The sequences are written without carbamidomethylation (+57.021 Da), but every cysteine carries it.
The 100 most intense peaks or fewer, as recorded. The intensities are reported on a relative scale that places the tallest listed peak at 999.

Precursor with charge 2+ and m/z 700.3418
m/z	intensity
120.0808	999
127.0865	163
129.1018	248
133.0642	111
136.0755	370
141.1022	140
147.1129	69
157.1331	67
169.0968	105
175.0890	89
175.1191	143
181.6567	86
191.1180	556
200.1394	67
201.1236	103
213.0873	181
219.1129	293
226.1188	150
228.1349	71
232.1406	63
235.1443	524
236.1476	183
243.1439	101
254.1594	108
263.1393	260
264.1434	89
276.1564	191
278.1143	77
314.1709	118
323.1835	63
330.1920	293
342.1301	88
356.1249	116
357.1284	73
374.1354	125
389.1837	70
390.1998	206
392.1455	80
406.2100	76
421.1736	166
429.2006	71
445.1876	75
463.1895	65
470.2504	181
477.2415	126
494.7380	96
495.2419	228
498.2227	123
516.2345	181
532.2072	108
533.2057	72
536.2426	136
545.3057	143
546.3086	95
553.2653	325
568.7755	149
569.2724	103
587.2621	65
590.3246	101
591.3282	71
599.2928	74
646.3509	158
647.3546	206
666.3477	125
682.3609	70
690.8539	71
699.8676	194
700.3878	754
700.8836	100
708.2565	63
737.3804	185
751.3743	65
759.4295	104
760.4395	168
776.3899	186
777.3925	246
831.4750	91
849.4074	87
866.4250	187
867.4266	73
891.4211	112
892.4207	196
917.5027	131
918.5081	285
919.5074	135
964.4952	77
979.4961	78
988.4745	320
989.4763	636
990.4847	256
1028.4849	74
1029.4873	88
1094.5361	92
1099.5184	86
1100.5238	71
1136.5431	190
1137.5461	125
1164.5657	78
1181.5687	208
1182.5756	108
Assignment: FASDIEAIYNKE
Confidence: 99%
Other contenders: -
Modified residues: none
Precursor error: +1.7 ppm
Share of listed intensity explained: 29%
Cleavages seen: 9 of 11
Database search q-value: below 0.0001
Neutral mass: 1398.669 Da
Order not fixed by the main ion series: F1-A2, K11-E12
Interpreted peaks: immonium F (120.0808), a2 (191.1180), immonium Y (136.0755), y4 (553.2653), b2 (219.1129), y10 (1181.5687), y3 (390.1998), y2 (276.1564), y7 (866.4250), y6 (737.3804), b4 (421.1736), y4-NH3 (536.2426), y5 (666.3477), internal IEA (314.1709), y10 iso1 (1182.5756), y9 (1094.5361), y7-NH3 (849.4074), y8 (979.4961), internal YNK (406.2100), y7 iso1 (867.4266), internal DIEA (429.2006)
Likely interfering peptide: YVFPDGELTGSGR (2+, m/z 699.34): y1 (175.1191), y2 (232.1406), b2 (263.1393), y5 (477.2415), y6 (590.3246), y8 (776.3899), y9 (891.4211), y10 (988.4745)

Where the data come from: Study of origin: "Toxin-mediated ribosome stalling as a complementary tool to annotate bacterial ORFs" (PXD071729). The biological source of the sample is Mycobacterium tuberculosis H37Rv. Enzyme used for proteolysis: trypsin. The data come from Orbitrap Eclipse.